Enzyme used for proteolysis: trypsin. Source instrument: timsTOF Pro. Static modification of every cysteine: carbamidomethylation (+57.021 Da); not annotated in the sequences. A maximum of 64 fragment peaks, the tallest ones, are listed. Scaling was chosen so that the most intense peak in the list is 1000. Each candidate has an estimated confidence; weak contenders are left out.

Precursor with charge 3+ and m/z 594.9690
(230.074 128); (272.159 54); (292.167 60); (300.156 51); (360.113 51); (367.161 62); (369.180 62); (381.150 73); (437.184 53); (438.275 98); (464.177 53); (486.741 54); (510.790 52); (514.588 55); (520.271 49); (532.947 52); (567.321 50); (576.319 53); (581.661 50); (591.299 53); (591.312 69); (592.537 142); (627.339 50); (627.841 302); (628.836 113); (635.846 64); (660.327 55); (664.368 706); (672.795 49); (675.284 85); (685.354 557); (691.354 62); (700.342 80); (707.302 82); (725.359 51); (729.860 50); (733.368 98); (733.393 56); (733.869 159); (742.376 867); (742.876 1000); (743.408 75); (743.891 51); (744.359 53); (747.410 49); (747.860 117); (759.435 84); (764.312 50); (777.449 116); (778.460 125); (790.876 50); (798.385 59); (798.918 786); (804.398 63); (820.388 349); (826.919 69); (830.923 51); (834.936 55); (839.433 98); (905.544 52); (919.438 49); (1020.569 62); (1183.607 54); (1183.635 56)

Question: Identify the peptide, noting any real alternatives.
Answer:
1. DAINDAYDKLPEYKK - 0.99

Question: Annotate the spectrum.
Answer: a3+ 272.159, internal YK 292.167, b3+ 300.156, y3+ 438.275, internal NDAY 464.177, y8++ 510.790, y13+++ 532.947, y10++ 627.841, y5+ 664.368, y11++ 685.354, y12-H2O++ 733.368, y12-NH3++ 733.869, y12++ 742.376, y12++ iso1 742.876, y6-H2O+ 759.435, y6+ 777.449, y13++ 798.918, y7+ 905.544, y8+ 1020.569, y9+ 1183.635